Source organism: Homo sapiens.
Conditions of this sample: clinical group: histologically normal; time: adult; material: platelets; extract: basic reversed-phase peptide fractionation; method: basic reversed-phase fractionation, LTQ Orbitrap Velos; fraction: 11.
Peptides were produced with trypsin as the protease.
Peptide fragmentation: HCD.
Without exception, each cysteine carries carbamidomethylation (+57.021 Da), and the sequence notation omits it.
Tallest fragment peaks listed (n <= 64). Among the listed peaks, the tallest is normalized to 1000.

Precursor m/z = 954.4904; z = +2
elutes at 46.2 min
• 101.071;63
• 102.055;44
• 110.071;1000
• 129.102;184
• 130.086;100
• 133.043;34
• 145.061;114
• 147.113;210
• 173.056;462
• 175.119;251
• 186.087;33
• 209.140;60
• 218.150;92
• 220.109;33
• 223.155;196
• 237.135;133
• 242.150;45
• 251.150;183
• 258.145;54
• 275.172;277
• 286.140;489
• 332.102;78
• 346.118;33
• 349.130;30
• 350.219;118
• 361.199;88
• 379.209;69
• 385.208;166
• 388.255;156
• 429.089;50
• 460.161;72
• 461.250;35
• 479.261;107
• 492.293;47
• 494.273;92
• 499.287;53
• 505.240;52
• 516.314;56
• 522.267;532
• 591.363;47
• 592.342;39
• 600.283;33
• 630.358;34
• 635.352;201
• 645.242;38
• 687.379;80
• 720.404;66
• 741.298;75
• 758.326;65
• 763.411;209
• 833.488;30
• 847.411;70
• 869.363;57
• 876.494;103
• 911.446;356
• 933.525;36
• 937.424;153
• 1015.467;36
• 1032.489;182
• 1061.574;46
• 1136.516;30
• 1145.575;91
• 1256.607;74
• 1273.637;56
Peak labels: {"110.071": "immonium H", "522.267": "b4", "286.140": "b2", "173.056": "b1", "275.172": "y3", "147.113": "y1", "763.411": "b6", "635.352": "b5", "223.155": "int(HI-CO)", "129.102": "y1-H2O", "251.150": "int(HI)", "1032.489": "y10", "385.208": "b3", "388.255": "y4", "237.135": "int(VH)", "350.219": "int(IVH)", "145.061": "a1", "876.494": "b7", "130.086": "y1-NH3", "218.150": "y2", "494.273": "a4", "1145.575": "y11", "687.379": "y7", "332.102": "int(CGN)", "1256.607": "y12-NH3", "460.161": "int(QCGN)", "847.411": "y8", "379.209": "int(HIQ)", "101.071": "immonium Q", "209.140": "int(VH-CO)", "1273.637": "y12", "516.314": "y5", "258.145": "a2", "499.287": "y5-NH3", "492.293": "int(HIQI)", "1061.574": "b9", "242.150": "int(IQ)", "102.055": "immonium E", "1015.467": "y10-NH3", "630.358": "y6", "133.043": "immonium C(cam)", "346.118": "int(GQC)", "186.087": "int(GQ)"}
Sequence: (+43.01)-EIVHIQIGQCGNQIGAK [confident]
Mods: carbamylation on the N-terminus
Calculated monoisotopic mass: 1906.9683 Da
Error: -1.1 ppm
Share of listed intensity explained: 79%
Backbone bonds with an ion: 15 of 16
Organism: Homo sapiens
Order taken from the database: G8-Q9